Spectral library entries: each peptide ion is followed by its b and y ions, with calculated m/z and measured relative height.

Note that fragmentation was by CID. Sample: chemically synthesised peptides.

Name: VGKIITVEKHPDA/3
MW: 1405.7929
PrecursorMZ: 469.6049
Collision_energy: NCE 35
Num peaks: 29
199.642 3 b4^2
205.082 5 y2
284.148 14 y5^2
285.192 11 b3
302.135 100 y3
306.708 5 b6^2
348.669 3 y6^2
356.242 8 b7^2
398.276 46 b4
420.763 11 b8^2
439.194 16 y4
448.727 30 y8^2
484.811 3 b9^2
505.269 11 y9^2
511.360 16 b5
553.340 81 b10^2
561.811 24 y10^2
567.289 22 y5
601.866 3 b11^2
612.408 30 b6
625.859 22 y11^2
654.370 73 y12^2
659.380 38 b12^2
696.331 38 y6
711.476 11 b7
795.400 11 y7
840.519 5 b8
896.447 8 y8
968.614 5 b9

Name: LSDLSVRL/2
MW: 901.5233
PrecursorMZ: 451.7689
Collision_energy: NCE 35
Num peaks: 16
132.102 3 y1
201.123 39 b2
288.203 16 y2
316.150 31 b3
351.711 5 y6^2
386.222 51 b7^2
387.271 33 y3
395.227 7 y7^2
429.234 39 b4
474.303 91 y4
516.266 13 b5
587.388 27 y5
615.335 4 b6
702.414 100 y6
771.436 21 b7
789.446 25 y7

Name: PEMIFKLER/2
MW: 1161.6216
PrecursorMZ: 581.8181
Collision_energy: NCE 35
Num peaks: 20
175.119 6 y1
227.103 37 b2
304.162 9 y2
346.708 3 y5^2
358.143 42 b3
403.250 3 y6^2
417.246 29 y3
468.770 100 y7^2
471.227 19 b4
494.762 1 b8^2
533.292 21 y8^2
545.341 34 y4
618.296 11 b5
692.409 99 y5
746.391 6 b6
805.493 46 y6
859.475 7 b7
936.534 81 y7
988.517 18 b8
1065.576 15 y8

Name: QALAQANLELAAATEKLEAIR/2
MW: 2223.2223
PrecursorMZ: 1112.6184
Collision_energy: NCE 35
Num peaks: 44
359.240 12 y3
384.224 4 b4
488.283 23 y4
512.283 5 b5
583.320 7 b6
601.367 23 y5
697.363 5 b7
707.899 4 y13^2
729.462 40 y6
764.441 2 y14^2
810.447 11 b8
812.439 7 b16^2
821.462 12 y15^2
856.981 12 y16^2
858.504 26 y7
921.010 21 y17^2
933.502 4 b18^2
939.489 19 b9
956.529 53 y18^2
959.552 58 y8
969.021 14 b19^2
1013.071 25 y19^2
1025.563 4 b20^2
1030.589 88 y9
1048.589 19 y20^2
1052.573 23 b10
1101.626 88 y10
1123.611 5 b11
1172.663 100 y11
1194.648 7 b12
1265.685 7 b13
1285.747 79 y12
1366.733 5 b14
1414.790 75 y13
1495.775 2 b15
1527.874 32 y14
1623.870 4 b16
1641.917 37 y15
1712.954 33 y16
1736.954 4 b17
1841.013 12 y17
1865.997 7 b18
1912.050 5 y18
1937.034 2 b19

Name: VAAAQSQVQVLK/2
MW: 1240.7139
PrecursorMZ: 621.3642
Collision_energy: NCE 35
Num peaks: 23
242.150 18 b3
260.197 17 y2
313.187 15 b4
359.265 22 y3
441.246 21 b5
465.274 7 y8^2
487.324 40 y4
500.793 10 y9^2
528.278 8 b6
536.311 41 y10^2
571.830 11 y11^2
586.392 29 y5
656.336 10 b7
714.451 25 y6
755.405 21 b8
801.483 100 y7
883.463 16 b9
929.541 56 y8
982.532 25 b10
1000.579 28 y9
1071.616 20 y10
1095.616 26 b11
1142.653 1 y11

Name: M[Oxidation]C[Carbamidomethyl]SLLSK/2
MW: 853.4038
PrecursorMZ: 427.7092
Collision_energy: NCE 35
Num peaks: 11
147.113 12 y1
234.145 90 y2
274.176 1 y5^2
308.073 39 b2
347.229 32 y3
460.313 13 y4
508.189 10 b4
547.345 100 y5
621.273 19 b5
707.376 18 y6
708.305 11 b6

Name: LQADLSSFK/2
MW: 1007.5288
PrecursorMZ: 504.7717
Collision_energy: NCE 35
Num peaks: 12
242.150 28 b2
313.187 6 b3
381.213 2 y3
428.214 3 b4
448.230 9 y8^2
468.245 6 y4
541.298 2 b5
581.329 5 y5
628.330 2 b6
696.356 12 y6
767.393 100 y7
895.452 3 y8

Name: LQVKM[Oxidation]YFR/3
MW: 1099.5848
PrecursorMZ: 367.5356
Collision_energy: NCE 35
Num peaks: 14
175.119 1 y1
242.150 25 b2
243.129 4 y3^2
308.678 3 b5^2
316.647 3 y4^2
322.187 4 y2
341.218 6 b3
380.694 14 y5^2
430.228 100 y6^2
463.744 1 b7^2
469.313 3 b4
485.251 52 y3
494.258 33 y7^2
632.286 5 y4

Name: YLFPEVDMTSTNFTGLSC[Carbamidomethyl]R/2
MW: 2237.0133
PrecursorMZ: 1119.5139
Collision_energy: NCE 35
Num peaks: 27
422.182 7 y3
424.223 1 b3
535.266 2 y4
592.287 10 y5
693.335 11 y6
749.387 5 b6
840.403 8 y7
864.414 3 b7
907.906 100 y16^2
954.446 10 y8
981.440 65 y17^2
995.454 3 b8
1055.494 9 y9
1096.502 4 b9
1142.526 20 y10
1183.534 1 b10
1243.574 16 y11
1284.582 2 b11
1374.614 11 y12
1398.625 2 b12
1489.641 21 y13
1545.693 3 b13
1588.709 6 y14
1646.741 3 b14
1717.752 1 y15
1814.805 11 y16
1816.846 5 b16

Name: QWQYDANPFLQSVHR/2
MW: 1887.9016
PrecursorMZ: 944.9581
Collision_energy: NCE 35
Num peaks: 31
312.178 8 y2
315.145 3 b2
411.246 3 y3
443.204 4 b3
492.275 4 y8^2
498.278 22 y4
584.815 10 y10^2
606.267 3 b4
626.337 28 y5
642.328 5 y11^2
721.294 7 b5
723.860 5 y12^2
739.421 17 y6
787.889 12 y13^2
792.331 5 b6
857.902 2 b14^2
880.929 12 y14^2
886.489 9 y7
906.374 12 b7
983.542 100 y8
1003.427 1 b8
1097.585 34 y9
1150.495 2 b9
1168.622 45 y10
1263.579 6 b10
1283.649 19 y11
1391.638 7 b11
1446.712 16 y12
1574.771 6 y13
1577.738 3 b13
1714.797 4 b14

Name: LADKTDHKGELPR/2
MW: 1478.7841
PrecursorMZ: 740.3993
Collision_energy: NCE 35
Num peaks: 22
272.172 9 y2
300.155 2 b3
385.256 21 y3
418.741 4 y7^2
428.250 5 b4
514.298 4 y4
526.778 4 y9^2
529.298 9 b5
571.320 45 y5
590.825 70 y10^2
644.325 57 b6
648.339 27 y11^2
683.857 5 y12^2
699.415 38 y6
781.384 20 b7
836.474 100 y7
909.479 27 b8
951.501 27 y8
1052.548 39 y9
1095.543 23 b10
1180.643 2 y10
1208.627 12 b11

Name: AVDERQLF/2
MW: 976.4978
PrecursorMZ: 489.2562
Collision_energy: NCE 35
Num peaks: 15
166.086 37 y1
171.113 16 b2
279.170 9 y2
286.140 5 b3
350.175 3 b6^2
404.203 7 y6^2
407.229 63 y3
415.182 5 b4
453.738 6 y7^2
563.330 6 y4
571.283 4 b5
692.373 10 y5
699.342 14 b6
807.400 87 y6
812.426 100 b7

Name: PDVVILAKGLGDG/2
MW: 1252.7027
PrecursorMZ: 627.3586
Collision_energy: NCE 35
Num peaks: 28
213.087 22 b2
248.088 6 y3
312.155 47 b3
361.172 5 y4
411.224 44 b4
418.193 10 y5
418.766 1 b8^2
447.276 1 b9^2
471.785 4 y10^2
503.818 5 b10^2
521.319 2 y11^2
524.308 50 b5
532.329 4 b11^2
546.288 37 y6
578.832 2 y12^2
589.843 33 b12^2
617.325 38 y7
637.392 18 b6
708.429 23 b7
730.409 100 y8
836.524 14 b8
843.493 99 y9
893.545 15 b9
942.562 38 y10
1006.630 33 b10
1041.630 15 y11
1063.651 5 b11
1156.657 4 y12

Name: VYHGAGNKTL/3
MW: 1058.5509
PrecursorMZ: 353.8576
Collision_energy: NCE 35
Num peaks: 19
132.102 4 y1
200.603 5 b3^2
233.150 5 y2
263.139 1 b2
264.632 1 b5^2
266.658 2 y5^2
302.177 2 y6^2
330.687 2 y7^2
361.245 1 y3
399.217 8 y8^2
400.198 3 b3
414.212 6 b8^2
457.219 2 b4
464.735 11 b9^2
475.287 4 y4
480.749 100 y9^2
528.257 2 b5
532.309 9 y5
660.367 5 y7